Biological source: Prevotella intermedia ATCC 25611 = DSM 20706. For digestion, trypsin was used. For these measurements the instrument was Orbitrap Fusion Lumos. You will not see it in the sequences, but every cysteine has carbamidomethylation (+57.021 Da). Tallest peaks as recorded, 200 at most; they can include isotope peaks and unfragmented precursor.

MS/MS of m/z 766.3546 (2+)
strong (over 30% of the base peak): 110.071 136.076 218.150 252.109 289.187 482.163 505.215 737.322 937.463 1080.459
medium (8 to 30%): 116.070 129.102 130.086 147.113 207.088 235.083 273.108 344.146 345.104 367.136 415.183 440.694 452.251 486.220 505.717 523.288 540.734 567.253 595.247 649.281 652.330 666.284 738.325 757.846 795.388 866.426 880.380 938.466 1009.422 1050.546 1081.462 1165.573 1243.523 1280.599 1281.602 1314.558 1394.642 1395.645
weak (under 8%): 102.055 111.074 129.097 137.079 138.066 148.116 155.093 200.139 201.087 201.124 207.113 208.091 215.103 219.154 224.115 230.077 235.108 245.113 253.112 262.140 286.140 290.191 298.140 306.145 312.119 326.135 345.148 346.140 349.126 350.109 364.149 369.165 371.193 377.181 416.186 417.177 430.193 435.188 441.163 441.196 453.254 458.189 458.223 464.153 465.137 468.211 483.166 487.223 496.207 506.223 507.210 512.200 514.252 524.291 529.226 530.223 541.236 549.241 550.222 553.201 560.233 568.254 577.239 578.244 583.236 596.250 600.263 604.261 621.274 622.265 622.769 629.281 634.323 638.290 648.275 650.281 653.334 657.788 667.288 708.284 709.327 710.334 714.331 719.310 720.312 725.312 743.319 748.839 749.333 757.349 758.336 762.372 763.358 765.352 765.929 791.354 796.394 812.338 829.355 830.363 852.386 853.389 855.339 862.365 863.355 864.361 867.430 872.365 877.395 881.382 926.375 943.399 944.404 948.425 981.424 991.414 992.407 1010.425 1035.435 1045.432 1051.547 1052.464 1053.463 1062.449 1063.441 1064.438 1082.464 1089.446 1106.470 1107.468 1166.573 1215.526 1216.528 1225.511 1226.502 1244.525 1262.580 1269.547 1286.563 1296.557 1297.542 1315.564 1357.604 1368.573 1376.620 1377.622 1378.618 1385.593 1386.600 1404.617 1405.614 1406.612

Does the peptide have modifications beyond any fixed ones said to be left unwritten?
Yes, this peptide carries deamidation on Q8.

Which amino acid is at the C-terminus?
Lysine, K.

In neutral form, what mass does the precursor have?
It comes to 1530.695 Da, via (m/z − 1.00728) × 2.

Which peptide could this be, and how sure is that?
HNDEIAAQ(+0.98)EAYAAK
How sure: good, 95%

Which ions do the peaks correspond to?
102.055 imm. E, 110.071 imm. H, 111.074 imm. H iso1, 129.102 y_1-H2O, 130.086 y_1-NH3, 136.076 imm. Y, 137.079 imm. Y iso1, 147.113 y_1, 148.116 y_1 iso1, 200.139 y_2-H2O, 201.087 int. AQ(+0.98), 201.124 y_2-NH3, 207.113 int. AY-CO, 218.150 y_2, 219.154 y_2 iso1, 224.115 a_2, 230.077 int. ND, 235.083 b_2-NH3, 235.108 int. AY, 252.109 b_2, 253.112 b_2 iso1, 289.187 y_3, 290.191 y_3 iso1, 306.145 int. AYA, 346.140 int. EAY-H2O, 349.126 b_3-H2O, 350.109 b_3-NH3, 364.149 int. EAY, 367.136 b_3, 377.181 int. AYAA, 435.188 int. EAYA, 440.694 b_8^2, 441.196 b_8^2 iso1, 452.251 y_4, 453.254 y_4 iso1, 496.207 b_9-H2O^2, 505.215 b_9^2, 505.717 b_9^2 iso1, 506.223 b_9^2 iso2, 523.288 y_5, 524.291 y_5 iso1, 540.734 b_10^2, 541.236 b_10^2 iso1, 622.265 b_11^2, 622.769 b_11^2 iso1, 634.323 y_6-H2O, 652.330 y_6, 653.334 y_6 iso1, 657.788 b_12^2, 757.349 prec-H2O^2, 757.846 prec-NH3^2, 763.358 y_7-H2O, 852.386 a_8, 853.389 a_8 iso1, 862.365 b_8-H2O, 863.355 b_8-NH3, 864.361 b_8-NH3 iso1, 880.380 b_8, 881.382 b_8 iso1, 981.424 a_9, 991.414 b_9-H2O, 1009.422 b_9, 1010.425 b_9 iso1, 1052.464 a_10, 1053.463 a_10 iso1, 1062.449 b_10-H2O, 1063.441 b_10-NH3, 1064.438 b_10-NH3 iso1, 1080.459 b_10, 1081.462 b_10 iso1, 1082.464 b_10 iso2, 1165.573 y_11, 1166.573 y_11 iso1, 1215.526 a_11, 1216.528 a_11 iso1, 1225.511 b_11-H2O, 1226.502 b_11-NH3, 1243.523 b_11, 1244.525 b_11 iso1, 1262.580 y_12-H2O, 1280.599 y_12, 1281.602 y_12 iso1, 1286.563 a_12, 1296.557 b_12-H2O, 1297.542 b_12-NH3, 1314.558 b_12, 1315.564 b_12 iso1, 1357.604 a_13, 1368.573 b_13-NH3, 1377.622 y_13-NH3, 1378.618 y_13-NH3 iso1, 1385.593 b_13, 1386.600 b_13 iso1, 1394.642 y_13, 1395.645 y_13 iso1

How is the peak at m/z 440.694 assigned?
m/z 440.694 is labelled b_8^2, which refers to the first 8 residues (HNDEIAAQ), charge 2+.